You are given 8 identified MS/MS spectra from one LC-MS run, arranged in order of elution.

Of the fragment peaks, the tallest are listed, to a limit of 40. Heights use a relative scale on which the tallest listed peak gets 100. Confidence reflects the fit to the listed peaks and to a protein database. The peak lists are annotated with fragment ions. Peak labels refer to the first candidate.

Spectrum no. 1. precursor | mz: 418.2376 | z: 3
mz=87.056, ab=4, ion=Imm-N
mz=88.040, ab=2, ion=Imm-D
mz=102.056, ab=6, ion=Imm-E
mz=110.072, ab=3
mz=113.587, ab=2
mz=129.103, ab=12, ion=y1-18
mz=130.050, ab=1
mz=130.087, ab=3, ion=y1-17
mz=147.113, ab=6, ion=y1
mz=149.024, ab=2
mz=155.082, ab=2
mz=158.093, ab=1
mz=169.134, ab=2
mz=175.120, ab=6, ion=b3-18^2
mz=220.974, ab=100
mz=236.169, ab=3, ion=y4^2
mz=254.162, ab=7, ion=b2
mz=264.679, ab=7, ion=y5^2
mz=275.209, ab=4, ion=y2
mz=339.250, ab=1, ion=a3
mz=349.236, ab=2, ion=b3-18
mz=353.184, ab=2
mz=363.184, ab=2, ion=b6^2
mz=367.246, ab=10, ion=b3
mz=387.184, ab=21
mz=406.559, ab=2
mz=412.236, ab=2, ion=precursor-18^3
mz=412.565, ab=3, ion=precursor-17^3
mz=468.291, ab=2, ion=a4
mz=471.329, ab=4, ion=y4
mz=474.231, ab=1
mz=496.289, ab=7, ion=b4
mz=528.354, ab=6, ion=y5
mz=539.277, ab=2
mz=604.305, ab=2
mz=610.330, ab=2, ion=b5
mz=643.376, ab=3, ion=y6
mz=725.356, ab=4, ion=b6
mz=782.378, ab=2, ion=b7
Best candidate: RPLENDGPVKK
Match confidence: 99%
Alternatives: -

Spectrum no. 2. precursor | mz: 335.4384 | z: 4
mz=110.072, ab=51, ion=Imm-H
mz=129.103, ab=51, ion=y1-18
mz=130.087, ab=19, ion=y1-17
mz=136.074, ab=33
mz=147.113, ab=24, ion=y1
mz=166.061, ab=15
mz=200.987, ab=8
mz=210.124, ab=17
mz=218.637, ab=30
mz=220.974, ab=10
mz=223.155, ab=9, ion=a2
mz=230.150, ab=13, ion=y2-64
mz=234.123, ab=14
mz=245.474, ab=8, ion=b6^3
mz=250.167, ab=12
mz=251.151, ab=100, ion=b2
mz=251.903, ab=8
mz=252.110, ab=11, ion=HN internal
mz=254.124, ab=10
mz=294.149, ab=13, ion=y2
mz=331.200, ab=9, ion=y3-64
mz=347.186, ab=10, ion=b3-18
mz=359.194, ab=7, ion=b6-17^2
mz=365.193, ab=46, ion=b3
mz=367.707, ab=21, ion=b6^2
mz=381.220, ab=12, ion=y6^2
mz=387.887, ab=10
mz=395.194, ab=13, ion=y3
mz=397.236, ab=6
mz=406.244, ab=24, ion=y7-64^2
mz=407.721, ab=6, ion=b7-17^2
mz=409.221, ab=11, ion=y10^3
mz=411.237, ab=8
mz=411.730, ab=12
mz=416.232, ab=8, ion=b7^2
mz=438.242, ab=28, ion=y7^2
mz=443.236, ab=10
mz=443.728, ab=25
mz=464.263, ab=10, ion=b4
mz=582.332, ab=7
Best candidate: LHNVNRPLTM[Oxidation]K
Match confidence: 99%
Alternatives: -

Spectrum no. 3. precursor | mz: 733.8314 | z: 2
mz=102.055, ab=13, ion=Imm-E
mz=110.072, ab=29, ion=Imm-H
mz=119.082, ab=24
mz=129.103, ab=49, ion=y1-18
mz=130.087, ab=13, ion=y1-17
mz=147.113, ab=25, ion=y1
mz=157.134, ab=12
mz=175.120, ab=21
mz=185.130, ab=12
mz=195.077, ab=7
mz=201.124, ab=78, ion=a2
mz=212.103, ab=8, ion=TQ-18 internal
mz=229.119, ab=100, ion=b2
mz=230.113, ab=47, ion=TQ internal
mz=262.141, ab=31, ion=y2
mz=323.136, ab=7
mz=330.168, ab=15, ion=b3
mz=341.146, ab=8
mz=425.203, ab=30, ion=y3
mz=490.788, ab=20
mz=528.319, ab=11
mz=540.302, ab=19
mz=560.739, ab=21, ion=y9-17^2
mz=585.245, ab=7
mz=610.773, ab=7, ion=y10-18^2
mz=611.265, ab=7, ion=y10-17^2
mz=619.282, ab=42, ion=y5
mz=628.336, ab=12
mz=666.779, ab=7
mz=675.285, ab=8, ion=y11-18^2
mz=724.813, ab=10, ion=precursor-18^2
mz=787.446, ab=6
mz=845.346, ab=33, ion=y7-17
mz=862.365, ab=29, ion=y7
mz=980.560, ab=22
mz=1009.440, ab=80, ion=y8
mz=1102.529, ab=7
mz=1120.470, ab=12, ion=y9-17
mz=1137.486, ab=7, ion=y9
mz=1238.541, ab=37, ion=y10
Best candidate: VETQFQN[Deamidated]GHYDK
Match confidence: 98%
Alternatives: -

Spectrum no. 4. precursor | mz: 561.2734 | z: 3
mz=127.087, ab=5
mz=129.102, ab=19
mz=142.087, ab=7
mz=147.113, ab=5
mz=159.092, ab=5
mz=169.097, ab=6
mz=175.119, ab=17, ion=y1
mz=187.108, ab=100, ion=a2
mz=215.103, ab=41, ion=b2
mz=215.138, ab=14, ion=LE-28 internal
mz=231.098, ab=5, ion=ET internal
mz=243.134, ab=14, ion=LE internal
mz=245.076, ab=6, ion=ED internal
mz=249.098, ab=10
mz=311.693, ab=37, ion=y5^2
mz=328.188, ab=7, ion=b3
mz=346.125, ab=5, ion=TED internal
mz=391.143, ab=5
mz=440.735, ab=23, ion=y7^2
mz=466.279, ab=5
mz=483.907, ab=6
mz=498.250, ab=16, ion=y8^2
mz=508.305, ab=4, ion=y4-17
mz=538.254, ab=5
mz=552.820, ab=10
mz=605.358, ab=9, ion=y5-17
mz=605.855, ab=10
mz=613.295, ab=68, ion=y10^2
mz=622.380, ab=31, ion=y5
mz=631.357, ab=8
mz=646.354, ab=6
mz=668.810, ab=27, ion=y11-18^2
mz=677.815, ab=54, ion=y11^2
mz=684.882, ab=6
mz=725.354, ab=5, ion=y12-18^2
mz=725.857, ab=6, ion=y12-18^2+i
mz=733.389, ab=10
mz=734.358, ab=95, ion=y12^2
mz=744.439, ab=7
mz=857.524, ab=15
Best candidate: DVLETEDEEPPPRR
Match confidence: 99%
Alternatives: -

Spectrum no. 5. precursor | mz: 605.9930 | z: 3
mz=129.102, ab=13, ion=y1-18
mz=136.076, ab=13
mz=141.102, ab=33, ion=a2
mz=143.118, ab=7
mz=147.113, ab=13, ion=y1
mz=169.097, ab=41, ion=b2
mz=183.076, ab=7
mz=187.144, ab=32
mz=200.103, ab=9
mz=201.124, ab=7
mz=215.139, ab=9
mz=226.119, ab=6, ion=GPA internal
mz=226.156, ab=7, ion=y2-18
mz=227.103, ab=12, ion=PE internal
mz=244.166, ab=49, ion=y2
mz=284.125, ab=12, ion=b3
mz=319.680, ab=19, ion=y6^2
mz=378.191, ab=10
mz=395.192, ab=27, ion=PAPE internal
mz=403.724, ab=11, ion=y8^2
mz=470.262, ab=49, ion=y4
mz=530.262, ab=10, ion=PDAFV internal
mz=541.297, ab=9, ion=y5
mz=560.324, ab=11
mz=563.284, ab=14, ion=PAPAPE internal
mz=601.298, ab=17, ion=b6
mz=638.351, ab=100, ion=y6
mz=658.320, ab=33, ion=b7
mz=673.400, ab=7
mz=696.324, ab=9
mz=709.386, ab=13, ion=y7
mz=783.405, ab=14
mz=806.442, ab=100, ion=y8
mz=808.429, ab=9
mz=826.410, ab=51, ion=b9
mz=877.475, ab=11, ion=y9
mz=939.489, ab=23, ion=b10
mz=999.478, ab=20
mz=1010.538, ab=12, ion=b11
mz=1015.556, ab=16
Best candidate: APDAFVGPALAPAPAPEPK
Match confidence: 99%
Alternatives: -

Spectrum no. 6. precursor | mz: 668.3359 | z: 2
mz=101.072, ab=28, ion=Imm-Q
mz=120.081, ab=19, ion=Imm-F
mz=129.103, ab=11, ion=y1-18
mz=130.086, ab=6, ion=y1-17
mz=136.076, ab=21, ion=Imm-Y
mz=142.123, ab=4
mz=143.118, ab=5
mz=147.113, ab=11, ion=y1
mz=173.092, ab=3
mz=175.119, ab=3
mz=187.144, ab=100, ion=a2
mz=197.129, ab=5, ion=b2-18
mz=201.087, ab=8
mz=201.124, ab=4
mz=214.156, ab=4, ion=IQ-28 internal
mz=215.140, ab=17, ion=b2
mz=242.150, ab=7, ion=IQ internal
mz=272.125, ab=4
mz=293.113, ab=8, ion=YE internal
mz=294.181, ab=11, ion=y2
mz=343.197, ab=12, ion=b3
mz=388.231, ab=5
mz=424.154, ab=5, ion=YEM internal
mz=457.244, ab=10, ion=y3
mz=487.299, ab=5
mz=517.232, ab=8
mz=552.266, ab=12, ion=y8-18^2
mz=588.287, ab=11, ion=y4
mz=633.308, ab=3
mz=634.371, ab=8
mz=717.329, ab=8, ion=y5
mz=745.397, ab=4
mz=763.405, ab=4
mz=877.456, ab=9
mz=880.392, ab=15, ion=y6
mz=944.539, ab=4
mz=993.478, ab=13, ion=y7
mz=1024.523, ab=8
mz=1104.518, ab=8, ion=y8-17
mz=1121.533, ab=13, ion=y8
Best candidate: TIQLYEMYFK
Match confidence: 99%
Alternatives: -

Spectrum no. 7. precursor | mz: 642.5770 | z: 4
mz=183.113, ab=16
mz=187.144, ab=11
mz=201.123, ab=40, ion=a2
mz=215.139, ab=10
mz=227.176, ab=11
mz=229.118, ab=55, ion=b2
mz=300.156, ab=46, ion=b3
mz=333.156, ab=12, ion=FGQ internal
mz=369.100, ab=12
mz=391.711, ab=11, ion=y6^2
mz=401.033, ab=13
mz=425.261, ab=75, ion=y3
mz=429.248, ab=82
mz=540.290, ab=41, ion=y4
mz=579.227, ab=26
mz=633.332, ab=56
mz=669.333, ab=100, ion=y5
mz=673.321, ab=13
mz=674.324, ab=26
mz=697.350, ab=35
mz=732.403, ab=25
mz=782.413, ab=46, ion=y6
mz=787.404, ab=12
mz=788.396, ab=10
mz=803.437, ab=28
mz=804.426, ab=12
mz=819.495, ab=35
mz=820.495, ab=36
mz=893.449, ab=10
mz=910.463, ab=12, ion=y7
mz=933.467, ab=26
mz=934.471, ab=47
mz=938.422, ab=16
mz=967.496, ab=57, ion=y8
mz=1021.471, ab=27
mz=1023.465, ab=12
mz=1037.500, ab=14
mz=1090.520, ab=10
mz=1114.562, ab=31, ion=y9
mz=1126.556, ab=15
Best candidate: LDAVSEVLHSESSVFGQIEN[Deamidated]HLR
Match confidence: 90%
Alternatives: -

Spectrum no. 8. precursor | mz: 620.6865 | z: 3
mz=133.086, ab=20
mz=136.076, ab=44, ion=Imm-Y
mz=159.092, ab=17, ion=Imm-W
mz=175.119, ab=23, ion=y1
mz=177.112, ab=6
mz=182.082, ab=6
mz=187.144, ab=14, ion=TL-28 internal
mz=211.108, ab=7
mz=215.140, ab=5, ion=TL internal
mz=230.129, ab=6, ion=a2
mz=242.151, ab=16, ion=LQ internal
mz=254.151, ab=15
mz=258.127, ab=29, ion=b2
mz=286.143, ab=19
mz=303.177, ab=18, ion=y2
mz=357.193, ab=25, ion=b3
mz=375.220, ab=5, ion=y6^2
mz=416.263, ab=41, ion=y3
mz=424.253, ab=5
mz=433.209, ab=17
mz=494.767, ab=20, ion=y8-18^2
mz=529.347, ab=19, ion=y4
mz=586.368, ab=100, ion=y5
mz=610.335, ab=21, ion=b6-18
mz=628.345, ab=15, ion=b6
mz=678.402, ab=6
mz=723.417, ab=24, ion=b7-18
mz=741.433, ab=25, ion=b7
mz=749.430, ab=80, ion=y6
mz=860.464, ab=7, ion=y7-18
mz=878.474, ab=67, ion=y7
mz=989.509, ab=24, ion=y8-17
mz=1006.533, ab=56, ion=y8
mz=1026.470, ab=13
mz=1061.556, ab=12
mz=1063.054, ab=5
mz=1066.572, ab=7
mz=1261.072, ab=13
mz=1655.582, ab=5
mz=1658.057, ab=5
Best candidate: WAVLGTLLQEYGLLQR
Match confidence: 99%
Alternatives: -

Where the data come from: Derived from Homo sapiens. Sample details: treatment: SP1 motif DNA; method: label-free. Enzymatic digestion was performed using trypsin. Which fragmentation method? HCD.